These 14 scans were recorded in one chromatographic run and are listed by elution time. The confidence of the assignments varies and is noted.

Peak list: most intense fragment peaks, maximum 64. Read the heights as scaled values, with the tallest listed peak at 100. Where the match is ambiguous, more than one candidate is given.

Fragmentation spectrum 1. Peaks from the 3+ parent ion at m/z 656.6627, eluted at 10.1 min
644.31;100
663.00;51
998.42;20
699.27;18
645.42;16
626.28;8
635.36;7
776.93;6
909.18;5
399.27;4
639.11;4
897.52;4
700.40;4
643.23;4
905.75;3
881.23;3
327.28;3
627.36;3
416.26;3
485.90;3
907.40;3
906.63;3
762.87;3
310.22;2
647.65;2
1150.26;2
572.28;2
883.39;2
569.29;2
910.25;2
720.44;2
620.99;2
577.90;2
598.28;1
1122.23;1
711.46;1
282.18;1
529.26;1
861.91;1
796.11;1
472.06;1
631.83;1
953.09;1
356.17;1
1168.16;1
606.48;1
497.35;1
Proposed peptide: [+229.1629]-GANGDP[+15.9949]GRP[+15.9949]GEP[+15.9949]GLP[+15.9949]GAR
Confidence: moderate
Identified fragments: [(416.26, "y4"), (699.27, "y7 +P[+15.9949]GL"), (998.42, "y10 +P[+15.9949]GE"), (663.00, "y13 2+ +P[+15.9949]GR"), (644.31, "b5"), (485.90, "b8 2+ +P[+15.9949]GR"), (635.36, "b11 2+ +P[+15.9949]GE"), (776.93, "b14 2+ +P[+15.9949]GL"), (897.52, "b17 2+ +P[+15.9949]GA"), (645.42, "b5 13C"), (700.40, "y7 13C")]

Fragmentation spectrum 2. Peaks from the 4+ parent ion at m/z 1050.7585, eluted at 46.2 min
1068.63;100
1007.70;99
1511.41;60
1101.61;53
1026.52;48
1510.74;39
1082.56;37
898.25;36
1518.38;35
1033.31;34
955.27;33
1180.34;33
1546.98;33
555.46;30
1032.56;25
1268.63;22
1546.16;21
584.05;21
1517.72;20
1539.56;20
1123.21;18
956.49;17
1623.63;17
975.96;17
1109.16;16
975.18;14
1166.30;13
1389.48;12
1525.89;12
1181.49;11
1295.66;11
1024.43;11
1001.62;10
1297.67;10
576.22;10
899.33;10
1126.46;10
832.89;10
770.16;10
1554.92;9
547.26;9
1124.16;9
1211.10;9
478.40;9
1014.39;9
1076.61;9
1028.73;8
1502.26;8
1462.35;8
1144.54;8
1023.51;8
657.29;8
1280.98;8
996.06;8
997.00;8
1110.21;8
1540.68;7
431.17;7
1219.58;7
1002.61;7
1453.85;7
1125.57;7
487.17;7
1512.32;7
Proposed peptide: [+229.1629]-AGEP[+15.9949]GLQGPAGP[+15.9949]P[+15.9949]GEK[+229.1629]GEP[+15.9949]GDDGPSGAEGPP[+15.9949]GP[+15.9949]QGLAGQR
Confidence: low
Other contenders: [+229.1629]-AGEP[+15.9949]GLQGPAGP[+15.9949]P[+15.9949]GEK[+229.1629]GEP[+15.9949]GDDGPSGAEGP[+15.9949]P[+15.9949]GPQGLAGQR (very low)
These differ only in where the modification sits.
Identified fragments, taking the likeliest candidate: [(431.17, "y4"), (1109.16, "y11"), (555.46, "y11 2+"), (1166.30, "y12 +G"), (832.89, "y18 2+"), (1033.31, "y22 2+"), (1126.46, "y24 2+ +GE"), (1453.85, "y28 2+"), (1007.70, "y29 3+ +P[+15.9949]"), (1539.56, "y30 2+ +G"), (1026.52, "y30 3+"), (1623.63, "y32 2+ +PA"), (1082.56, "y32 3+"), (1101.61, "y33 3+ +G"), (487.17, "b3 +[+229.1629]-AGE"), (657.29, "b5 +P[+15.9949]G"), (770.16, "b6 +L"), (898.25, "b7 +Q"), (955.27, "b8 +G"), (1123.21, "b10 +PA"), (1180.34, "b11 +G"), (975.18, "b16 2+"), (1068.63, "b18 2+ +GE"), (1211.10, "b21 2+ +P[+15.9949]GD"), (1268.63, "b22 2+ +D"), (1517.72, "b28 2+"), (1546.16, "b29 2+ +G"), (1144.54, "b20-H2O 2+"), (584.05, "y6-NH3 or y12 2+"), (1295.66, "y13 or y25-H2O 2+"), (1389.48, "b13-NH3 or b25 2+"), (1510.74, "y29 2+ or y16"), (1110.21, "y11 13C"), (1124.16, "b10 13C"), (1181.49, "b11 13C")]

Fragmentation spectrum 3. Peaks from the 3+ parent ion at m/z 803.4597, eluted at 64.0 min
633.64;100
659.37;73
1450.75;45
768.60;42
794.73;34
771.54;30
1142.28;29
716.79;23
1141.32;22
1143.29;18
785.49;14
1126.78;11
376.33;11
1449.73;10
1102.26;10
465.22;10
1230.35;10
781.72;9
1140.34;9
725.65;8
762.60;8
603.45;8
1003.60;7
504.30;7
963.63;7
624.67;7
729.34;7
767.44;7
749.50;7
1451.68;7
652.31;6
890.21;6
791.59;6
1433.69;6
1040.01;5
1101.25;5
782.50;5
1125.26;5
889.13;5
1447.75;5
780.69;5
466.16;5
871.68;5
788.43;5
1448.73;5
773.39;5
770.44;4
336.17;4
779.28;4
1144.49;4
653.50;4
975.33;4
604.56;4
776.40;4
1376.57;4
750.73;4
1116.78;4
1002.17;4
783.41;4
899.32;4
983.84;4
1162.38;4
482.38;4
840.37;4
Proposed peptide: not identified

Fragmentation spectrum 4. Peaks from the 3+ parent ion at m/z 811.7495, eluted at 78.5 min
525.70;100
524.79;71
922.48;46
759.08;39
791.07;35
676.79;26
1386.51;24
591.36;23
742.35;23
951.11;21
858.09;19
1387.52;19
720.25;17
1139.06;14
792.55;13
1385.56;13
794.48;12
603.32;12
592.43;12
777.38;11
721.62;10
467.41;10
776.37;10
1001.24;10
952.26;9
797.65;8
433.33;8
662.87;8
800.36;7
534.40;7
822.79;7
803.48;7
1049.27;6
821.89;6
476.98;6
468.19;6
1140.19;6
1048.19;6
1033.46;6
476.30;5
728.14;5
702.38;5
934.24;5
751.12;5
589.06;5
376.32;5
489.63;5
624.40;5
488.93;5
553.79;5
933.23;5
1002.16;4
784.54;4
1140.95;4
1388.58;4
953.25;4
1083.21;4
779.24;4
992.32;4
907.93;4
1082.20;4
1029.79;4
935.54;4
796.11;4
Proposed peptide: [+229.1629]-GRVVYEN[+0.9840]GVFMC[+57.0215]AEGTGK[+229.1629]
Confidence: very high
Identified fragments: [(376.32, "y1 +K[+229.1629]"), (433.33, "y2 +G"), (534.40, "y3 +T"), (591.36, "y4 +G"), (720.25, "y5 +E"), (791.07, "y6 +A"), (476.30, "y7 2+ +C[+57.0215]"), (1082.20, "y8 +M"), (1385.56, "y11 +GVF"), (467.41, "b6 2+"), (524.79, "b7 2+ +N[+0.9840]"), (603.32, "b9 2+ +GV"), (676.79, "b10 2+ +F"), (821.89, "b12 2+ +MC[+57.0215]"), (1001.24, "b16 2+"), (934.24, "y7-NH3"), (776.37, "a5"), (592.43, "y4 13C")]

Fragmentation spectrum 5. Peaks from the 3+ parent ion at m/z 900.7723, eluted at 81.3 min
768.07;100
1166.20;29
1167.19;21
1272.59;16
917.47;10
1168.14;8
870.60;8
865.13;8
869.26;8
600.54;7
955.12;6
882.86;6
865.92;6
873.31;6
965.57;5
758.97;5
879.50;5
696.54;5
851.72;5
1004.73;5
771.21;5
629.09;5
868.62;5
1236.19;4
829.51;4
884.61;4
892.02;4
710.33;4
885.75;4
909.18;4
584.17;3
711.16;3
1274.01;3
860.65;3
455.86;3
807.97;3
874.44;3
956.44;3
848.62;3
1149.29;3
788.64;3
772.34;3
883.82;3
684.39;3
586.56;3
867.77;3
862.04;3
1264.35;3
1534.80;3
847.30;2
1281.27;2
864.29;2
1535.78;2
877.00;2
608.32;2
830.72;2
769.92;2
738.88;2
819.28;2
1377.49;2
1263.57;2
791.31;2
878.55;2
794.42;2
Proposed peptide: [+229.1629]-PK[+229.1629]PEC[+57.0215]EGYDPNALYC[+57.0215]IC[+57.0215]R
Confidence: very high
Identified fragments: [(771.21, "y5"), (955.12, "y7 +AL"), (1166.20, "y9 +PN"), (1281.27, "y10 +D"), (684.39, "b2 +[+229.1629]-PK[+229.1629]"), (768.07, "b9 2+"), (873.31, "b11 2+ +PN"), (772.34, "y5 13C"), (1167.19, "y9 13C")]

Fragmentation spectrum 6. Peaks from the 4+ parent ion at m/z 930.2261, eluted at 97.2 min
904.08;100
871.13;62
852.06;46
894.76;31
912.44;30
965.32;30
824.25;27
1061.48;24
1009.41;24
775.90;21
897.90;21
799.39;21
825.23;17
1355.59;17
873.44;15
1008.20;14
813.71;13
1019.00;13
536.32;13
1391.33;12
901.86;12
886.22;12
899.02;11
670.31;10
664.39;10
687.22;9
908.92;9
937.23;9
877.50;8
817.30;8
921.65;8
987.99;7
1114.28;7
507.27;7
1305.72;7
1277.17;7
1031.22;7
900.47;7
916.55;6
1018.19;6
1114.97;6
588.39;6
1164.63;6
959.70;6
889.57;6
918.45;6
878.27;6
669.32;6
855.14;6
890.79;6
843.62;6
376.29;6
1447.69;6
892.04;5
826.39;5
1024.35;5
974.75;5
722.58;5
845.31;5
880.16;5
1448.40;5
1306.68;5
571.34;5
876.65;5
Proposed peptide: [+229.1629]-K[+229.1629]SPEC[+57.0215]DK[+229.1629]DTSIC[+57.0215]TDLDGVALC[+57.0215]QC[+57.0215]K[+229.1629] at M+1
Confidence: very high
Identified fragments: [(376.29, "y1 +K[+229.1629]"), (536.32, "y2 +C[+57.0215]"), (664.39, "y3 +Q"), (824.25, "y4 +C[+57.0215]"), (937.23, "y5 +L"), (1164.63, "y8 +GVA"), (900.47, "b4"), (588.39, "b6 2+ +C[+57.0215]D"), (918.45, "b10 2+"), (775.90, "b14 3+"), (813.71, "b15 3+ +L"), (1277.17, "b16 2+ +D"), (852.06, "b16 3+"), (1305.72, "b17 2+ +G"), (871.13, "b17 3+"), (1355.59, "b18 2+ +V"), (904.08, "b18 3+"), (965.32, "b20 3+ +AL"), (1061.48, "b22 3+ +C[+57.0215]Q"), (825.23, "y4 13C")]

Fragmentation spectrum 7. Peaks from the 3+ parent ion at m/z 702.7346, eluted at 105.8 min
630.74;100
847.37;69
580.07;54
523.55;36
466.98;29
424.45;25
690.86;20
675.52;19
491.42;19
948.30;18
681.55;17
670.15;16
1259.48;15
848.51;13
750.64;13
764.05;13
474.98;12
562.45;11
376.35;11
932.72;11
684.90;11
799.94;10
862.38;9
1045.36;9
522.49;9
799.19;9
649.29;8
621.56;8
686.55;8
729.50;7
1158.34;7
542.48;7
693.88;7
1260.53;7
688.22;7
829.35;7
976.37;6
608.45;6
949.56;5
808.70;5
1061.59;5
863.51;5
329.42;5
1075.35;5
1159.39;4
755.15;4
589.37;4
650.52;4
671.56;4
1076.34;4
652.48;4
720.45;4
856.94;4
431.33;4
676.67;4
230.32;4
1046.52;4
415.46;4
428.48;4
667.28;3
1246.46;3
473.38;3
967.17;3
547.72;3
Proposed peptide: [+229.1629]-M[+15.9949]VLGSQALLTPTSADK[+229.1629]
Confidence: very high
Identified fragments: [(376.35, "y1 +K[+229.1629]"), (491.42, "y2 +D"), (562.45, "y3 +A"), (649.29, "y4 +S"), (847.37, "y6 +PT"), (424.45, "y6 2+"), (474.98, "y7 2+ +T"), (1061.59, "y8 +L"), (589.37, "b3 +[+229.1629]-M[+15.9949]VL"), (932.72, "b7"), (466.98, "b7 2+"), (523.55, "b8 2+ +L"), (580.07, "b9 2+ +L"), (630.74, "b10 2+ +T"), (729.50, "b12 2+ +PT"), (808.70, "b14 2+ +SA"), (473.38, "y2-H2O"), (522.49, "y8-H2O 2+"), (621.56, "b10-H2O 2+"), (670.15, "b11-H2O 2+"), (720.45, "b12-H2O 2+"), (764.05, "b13-H2O 2+"), (750.64, "y5 or y13-H2O 2+"), (848.51, "y6 13C")]

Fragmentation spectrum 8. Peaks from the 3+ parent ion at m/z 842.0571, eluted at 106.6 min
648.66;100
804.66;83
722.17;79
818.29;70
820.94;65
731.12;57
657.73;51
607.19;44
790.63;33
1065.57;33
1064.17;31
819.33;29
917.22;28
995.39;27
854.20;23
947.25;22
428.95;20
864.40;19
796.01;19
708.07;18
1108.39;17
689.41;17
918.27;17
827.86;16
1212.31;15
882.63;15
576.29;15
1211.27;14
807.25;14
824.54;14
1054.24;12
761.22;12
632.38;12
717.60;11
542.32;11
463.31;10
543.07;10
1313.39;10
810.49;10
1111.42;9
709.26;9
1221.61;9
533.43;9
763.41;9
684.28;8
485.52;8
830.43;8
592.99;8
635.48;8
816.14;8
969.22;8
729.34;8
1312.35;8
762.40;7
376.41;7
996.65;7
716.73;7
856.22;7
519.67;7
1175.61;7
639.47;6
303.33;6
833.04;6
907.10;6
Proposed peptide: [+229.1629]-N[-17.0265]GYHGDLNETFFVGEVDDGAR
Confidence: moderate
Identified fragments: [(761.22, "y7"), (818.29, "y8 +G"), (917.22, "y9 +V"), (1064.17, "y10 +F"), (1211.27, "y11 +F"), (1312.35, "y12 +T"), (684.28, "b4"), (856.22, "b6 +GD"), (969.22, "b7 +L"), (542.32, "b8 2+ +N"), (1212.31, "b9 +E"), (607.19, "b9 2+"), (1313.39, "b10 +T"), (657.73, "b10 2+"), (731.12, "b11 2+ +F"), (804.66, "b12 2+ +F"), (854.20, "b13 2+ +V"), (882.63, "b14 2+ +G"), (947.25, "b15 2+ +E"), (996.65, "b16 2+ +V"), (1054.24, "b17 2+ +D"), (1111.42, "b18 2+ +D"), (1175.61, "b20 2+ +GA"), (762.40, "y7 13C"), (819.33, "y8 13C"), (918.27, "y9 13C")]

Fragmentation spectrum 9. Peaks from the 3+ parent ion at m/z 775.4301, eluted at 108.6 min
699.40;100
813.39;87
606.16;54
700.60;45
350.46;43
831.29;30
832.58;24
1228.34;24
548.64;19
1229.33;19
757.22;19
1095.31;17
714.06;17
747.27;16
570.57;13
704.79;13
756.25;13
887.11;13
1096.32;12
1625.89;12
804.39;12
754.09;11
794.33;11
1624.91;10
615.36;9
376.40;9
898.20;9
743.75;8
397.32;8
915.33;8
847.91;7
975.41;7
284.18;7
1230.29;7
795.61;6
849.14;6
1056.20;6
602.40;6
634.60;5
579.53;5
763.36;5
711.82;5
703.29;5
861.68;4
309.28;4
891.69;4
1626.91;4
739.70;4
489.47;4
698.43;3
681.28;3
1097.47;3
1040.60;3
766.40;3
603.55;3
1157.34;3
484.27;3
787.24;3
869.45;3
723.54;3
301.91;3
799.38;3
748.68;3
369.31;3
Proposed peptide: [+229.1629]-SLC[+57.0215]IQPQTAPDALPPEK[+229.1629] at M+1
Confidence: very high
Identified fragments: [(376.40, "y1 +K[+229.1629]"), (602.40, "y3 +PE"), (699.40, "y4 +P"), (350.46, "y4 2+"), (1095.31, "y8"), (548.64, "y8 2+"), (698.43, "y11 2+ +QTA"), (703.29, "b4"), (831.29, "b5 +Q"), (1157.34, "b8 +PQT"), (1228.34, "b9 +A"), (756.25, "b12 2+ +PDA"), (1624.91, "b13 +L"), (681.28, "y4-H2O"), (794.33, "y5-H2O"), (606.16, "b9-H2O 2+"), (711.82, "b11-H2O 2+"), (570.57, "b8-H2O 2+ or b8-NH3 2+"), (747.27, "y12 2+ or b12-H2O 2+"), (804.39, "b13-H2O 2+ or b13-NH3 2+"), (813.39, "b13 2+ or b5-H2O"), (700.60, "y4 13C"), (1096.32, "y8 13C"), (1229.33, "b9 13C")]

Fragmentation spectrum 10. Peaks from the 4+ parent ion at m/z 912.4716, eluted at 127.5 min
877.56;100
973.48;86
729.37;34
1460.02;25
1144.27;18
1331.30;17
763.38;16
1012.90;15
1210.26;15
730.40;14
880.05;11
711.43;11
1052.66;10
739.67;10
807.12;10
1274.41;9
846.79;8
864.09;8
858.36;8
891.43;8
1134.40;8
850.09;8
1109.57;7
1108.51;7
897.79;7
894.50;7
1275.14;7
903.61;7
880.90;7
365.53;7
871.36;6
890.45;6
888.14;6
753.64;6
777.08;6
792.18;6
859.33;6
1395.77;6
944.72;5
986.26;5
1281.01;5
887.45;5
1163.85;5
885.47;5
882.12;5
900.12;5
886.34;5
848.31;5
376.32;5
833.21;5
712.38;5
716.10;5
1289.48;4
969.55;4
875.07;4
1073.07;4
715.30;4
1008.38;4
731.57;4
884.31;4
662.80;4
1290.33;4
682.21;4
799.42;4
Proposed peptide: [+229.1629]-GEIEIESDAPMK[+229.1629]EQEAAMEIQEPAANK[+229.1629] at M+1
Confidence: very high
Identified fragments: [(376.32, "y1 +K[+229.1629]"), (729.37, "y5"), (858.36, "y6 +E"), (1073.07, "b15 2+"), (1108.51, "b16 2+ +A"), (1144.27, "b17 2+ +A"), (1274.41, "b19 2+ +ME"), (711.43, "y5-H2O"), (807.12, "y13-H2O 2+"), (880.05, "y14 2+ or b12 2+"), (730.40, "y5 13C"), (859.33, "y6 13C")]

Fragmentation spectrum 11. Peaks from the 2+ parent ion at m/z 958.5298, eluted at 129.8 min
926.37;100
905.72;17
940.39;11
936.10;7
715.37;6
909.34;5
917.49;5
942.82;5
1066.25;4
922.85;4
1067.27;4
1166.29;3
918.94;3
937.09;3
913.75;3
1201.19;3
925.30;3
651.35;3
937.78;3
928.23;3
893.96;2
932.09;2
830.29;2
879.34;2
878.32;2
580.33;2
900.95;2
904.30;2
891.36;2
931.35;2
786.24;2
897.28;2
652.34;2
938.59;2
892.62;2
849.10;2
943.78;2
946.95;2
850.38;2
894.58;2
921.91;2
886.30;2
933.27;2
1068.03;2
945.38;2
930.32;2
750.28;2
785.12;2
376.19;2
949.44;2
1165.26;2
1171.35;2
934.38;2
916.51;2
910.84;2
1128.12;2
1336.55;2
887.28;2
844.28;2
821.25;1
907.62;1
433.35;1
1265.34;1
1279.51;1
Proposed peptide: [+229.1629]-EMM[+15.9949]LVTSGAVAFGK[+229.1629] at M+1
Confidence: low
Other contenders: [+229.1629]-EM[+15.9949]MLVTSGAVAFGK[+229.1629] at M+1 (very low)
These differ only in where the modification sits.
Identified fragments, taking the likeliest candidate: [(580.33, "y3 +FGK[+229.1629]"), (651.35, "y4 +A"), (878.32, "y7 +GAV")]

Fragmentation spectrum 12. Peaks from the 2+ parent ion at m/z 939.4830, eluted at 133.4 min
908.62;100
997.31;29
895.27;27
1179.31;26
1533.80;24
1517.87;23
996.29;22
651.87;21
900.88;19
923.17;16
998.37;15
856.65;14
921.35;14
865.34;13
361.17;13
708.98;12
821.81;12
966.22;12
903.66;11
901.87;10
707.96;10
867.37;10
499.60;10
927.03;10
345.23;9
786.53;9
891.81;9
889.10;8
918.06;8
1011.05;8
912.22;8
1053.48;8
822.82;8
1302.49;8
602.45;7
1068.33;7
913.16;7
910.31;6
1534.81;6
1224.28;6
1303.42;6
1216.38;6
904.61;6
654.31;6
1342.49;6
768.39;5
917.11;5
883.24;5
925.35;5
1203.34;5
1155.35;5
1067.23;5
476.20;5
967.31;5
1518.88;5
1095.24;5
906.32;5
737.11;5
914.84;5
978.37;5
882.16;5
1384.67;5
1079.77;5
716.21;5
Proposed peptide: [+229.1629]-DPIVNVWYSVN[+0.9840]GER
Confidence: high
Identified fragments: [(361.17, "y3 +GER"), (476.20, "y4 +N[+0.9840]"), (1533.80, "y13"), (345.23, "b1 +[+229.1629]-D"), (654.31, "b4 +PIV"), (768.39, "b5 +N"), (1053.48, "b7 +VW"), (1517.87, "b11"), (1384.67, "b10-H2O"), (1518.88, "b11 13C"), (1534.81, "y13 13C")]

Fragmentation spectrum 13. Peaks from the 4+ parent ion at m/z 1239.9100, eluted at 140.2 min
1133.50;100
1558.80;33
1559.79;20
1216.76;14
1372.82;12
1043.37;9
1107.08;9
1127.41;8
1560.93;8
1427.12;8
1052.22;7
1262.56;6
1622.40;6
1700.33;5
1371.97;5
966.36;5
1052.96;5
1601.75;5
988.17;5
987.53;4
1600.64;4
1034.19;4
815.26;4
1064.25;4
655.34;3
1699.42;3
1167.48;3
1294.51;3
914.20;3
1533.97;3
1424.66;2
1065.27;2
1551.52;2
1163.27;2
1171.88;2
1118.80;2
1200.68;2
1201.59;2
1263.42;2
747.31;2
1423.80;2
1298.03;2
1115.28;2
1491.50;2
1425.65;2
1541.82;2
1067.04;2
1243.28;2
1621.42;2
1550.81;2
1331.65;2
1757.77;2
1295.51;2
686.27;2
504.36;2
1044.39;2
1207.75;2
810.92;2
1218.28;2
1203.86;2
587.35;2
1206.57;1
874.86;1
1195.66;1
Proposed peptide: [+229.1629]-QGTAVEVEAESLDPTVK[+229.1629]PVDVGGDEPEEK[+229.1629]VVTSENEAGK[+229.1629] at M+1
Confidence: very high
Identified fragments: [(747.31, "y5"), (1064.25, "y8 +TSE"), (1216.76, "y19 2+"), (1371.97, "y22 2+ +PVD"), (1699.42, "y26 2+"), (1133.50, "y26 3+"), (686.27, "b5"), (815.26, "b6 +E"), (1043.37, "b8 +VE"), (1558.80, "b13"), (1107.08, "b17 2+"), (1427.12, "b24 2+"), (1601.75, "y11-H2O"), (1127.41, "y26-H2O 3+ or y26-NH3 3+"), (1044.39, "b8 13C"), (1065.27, "y8 13C"), (1559.79, "b13 13C")]

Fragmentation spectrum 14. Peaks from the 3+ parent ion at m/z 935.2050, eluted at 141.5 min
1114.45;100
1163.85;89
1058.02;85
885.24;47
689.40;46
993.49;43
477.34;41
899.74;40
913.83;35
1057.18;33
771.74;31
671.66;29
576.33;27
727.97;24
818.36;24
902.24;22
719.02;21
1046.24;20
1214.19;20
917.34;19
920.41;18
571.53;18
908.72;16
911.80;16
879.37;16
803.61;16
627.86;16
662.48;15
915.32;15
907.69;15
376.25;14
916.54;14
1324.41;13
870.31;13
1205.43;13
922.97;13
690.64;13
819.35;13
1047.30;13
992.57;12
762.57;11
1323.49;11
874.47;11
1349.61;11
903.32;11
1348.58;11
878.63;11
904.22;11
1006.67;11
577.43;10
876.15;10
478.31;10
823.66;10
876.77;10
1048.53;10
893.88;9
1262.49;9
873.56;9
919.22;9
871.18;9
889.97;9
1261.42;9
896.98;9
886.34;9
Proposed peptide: [+229.1629]-EK[+229.1629]QAPELSLSSQ[+0.9840]DLELVTK[+229.1629]
Confidence: moderate
Other contenders: [+229.1629]-EK[+229.1629]QAPELSLSSQDLELVTK[+229.1629] at M+1 (very low)
The 1 Da shift has two readings: isotope or deamidation.
Identified fragments, taking the likeliest candidate: [(376.25, "y1 +K[+229.1629]"), (477.34, "y2 +T"), (576.33, "y3 +V"), (689.40, "y4 +L"), (818.36, "y5 +E"), (1262.49, "y9"), (1349.61, "y10 +S"), (915.32, "b4"), (571.53, "b6 2+ +PE"), (627.86, "b7 2+ +L"), (727.97, "b9 2+ +SL"), (771.74, "b10 2+ +S"), (879.37, "b12 2+ +SQ[+0.9840]"), (993.49, "b14 2+ +DL"), (1058.02, "b15 2+ +E"), (1114.45, "b16 2+ +L"), (1163.85, "b17 2+ +V"), (719.02, "b9-H2O 2+"), (762.57, "b10-H2O 2+"), (478.31, "y2 13C"), (577.43, "y3 13C"), (819.35, "y5 13C")]

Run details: Material from Homo sapiens was analysed. Experimental condition: run type: fraction series; material: hiPSC-derived pancreatic endocrine cells and adult pancreatic islets (mixed in TMT pool); extract: basic pH reversed-phase peptide fraction. The sample was digested using trypsin. Fragmentation: CID; instrument: Orbitrap Fusion. Fragment m/z values are accurate only to about 0.5.